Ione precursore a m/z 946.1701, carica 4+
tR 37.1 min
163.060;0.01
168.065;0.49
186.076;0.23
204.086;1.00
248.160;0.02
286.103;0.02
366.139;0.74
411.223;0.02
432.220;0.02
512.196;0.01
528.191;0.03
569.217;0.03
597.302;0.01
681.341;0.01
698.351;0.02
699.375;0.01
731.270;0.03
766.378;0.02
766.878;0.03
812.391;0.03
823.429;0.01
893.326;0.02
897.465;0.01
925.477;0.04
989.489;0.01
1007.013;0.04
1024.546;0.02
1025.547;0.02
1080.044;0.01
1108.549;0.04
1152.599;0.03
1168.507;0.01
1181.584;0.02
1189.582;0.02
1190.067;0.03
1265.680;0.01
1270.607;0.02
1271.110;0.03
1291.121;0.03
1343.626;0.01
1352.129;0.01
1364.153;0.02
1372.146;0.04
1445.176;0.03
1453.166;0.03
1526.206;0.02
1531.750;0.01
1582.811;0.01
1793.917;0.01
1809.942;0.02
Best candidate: LN[Glycan:HexNAc5Hex5Fuc1]DTTLQVLNTWYTK
Estimated confidence: fairly confident
Other possibilities: none
Modified residues: an N-glycan of composition HexNAc5Hex5Fuc1 on N2
Elemental formula: C158H253N25O80
Error: +0.4 ppm
Matched intensity: 86%
Residues the ladder does not order: L1-N2, D3-T5, T14-K15
Matched peaks:
* 204.09 = oxonium HexNAc
* 366.14 = oxonium HexHexNAc
* 168.07 = oxonium HexNAc-2H2O
* 186.08 = oxonium HexNAc-H2O
* 1007.01 = Y1²⁺
* 1108.55 = Y2²⁺
* 925.48 = y7
* 528.19 = oxonium Hex2HexNAc
* 812.39 = y6
* 1152.60 = y9
* 1271.11 = Y4²⁺ M+1
* 411.22 = y3
* 1189.58 = Y3²⁺
* 1025.55 = y8 M+1
* 1181.58 = Y2+Fuc²⁺
* 1024.55 = y8
* 1809.94 = Y0
* 248.16 = y2
* 698.35 = y5
* 1270.61 = Y4²⁺
* 1080.04 = Y1+Fuc²⁺
* 597.30 = y4
* 512.20 = oxonium HexHexNAcFuc
* 1582.81 = y13
* 1265.68 = y10

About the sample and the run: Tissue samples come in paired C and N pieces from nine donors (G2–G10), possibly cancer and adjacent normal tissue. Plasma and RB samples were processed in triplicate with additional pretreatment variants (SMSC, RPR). The protease here was trypsin. MS2 fragmentation method: HCD.